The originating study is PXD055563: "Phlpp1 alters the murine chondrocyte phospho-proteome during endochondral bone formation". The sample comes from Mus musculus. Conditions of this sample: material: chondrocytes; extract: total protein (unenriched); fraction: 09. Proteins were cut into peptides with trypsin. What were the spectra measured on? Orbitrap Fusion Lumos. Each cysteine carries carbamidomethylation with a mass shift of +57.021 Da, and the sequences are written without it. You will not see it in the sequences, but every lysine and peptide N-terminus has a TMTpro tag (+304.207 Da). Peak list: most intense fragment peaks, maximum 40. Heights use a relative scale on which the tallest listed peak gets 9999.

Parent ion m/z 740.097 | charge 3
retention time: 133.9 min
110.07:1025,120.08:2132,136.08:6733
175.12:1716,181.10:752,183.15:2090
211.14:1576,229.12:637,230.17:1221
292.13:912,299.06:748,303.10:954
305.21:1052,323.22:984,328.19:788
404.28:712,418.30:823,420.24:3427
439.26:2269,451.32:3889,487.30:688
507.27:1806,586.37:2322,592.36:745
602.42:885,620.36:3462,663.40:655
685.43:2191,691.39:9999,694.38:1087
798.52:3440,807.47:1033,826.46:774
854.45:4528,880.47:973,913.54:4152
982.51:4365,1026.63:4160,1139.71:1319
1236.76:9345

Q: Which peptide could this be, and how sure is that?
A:
1. N[+0.9840]SLAYQPLLDLVVQLAR | almost certain

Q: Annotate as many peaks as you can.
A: {"y1": 175.12, "y4": 487.30, "y5": 586.37, "y6": 685.43, "y7": 798.52, "y8": 913.54, "y9": 1026.63, "y10": 1139.71, "y11": 1236.76, "b1": 420.24, "b2": 507.27, "b3": 620.36, "b4": 691.39, "b5": 854.45, "b6": 982.51, "a3": 592.36, "a4": 663.40, "a5": 826.46, "internal PL-28": 183.15, "internal PL": 211.14, "internal LD": 229.12, "internal YQ": 292.13, "internal DLV": 328.19, "internal PLLD": 439.26, "imm. Y": 136.08, "intact tag": 305.21}

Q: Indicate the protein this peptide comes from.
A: Small subunit processome component 20 homolog (Utp20, Q5XG71), residues 100 to 116.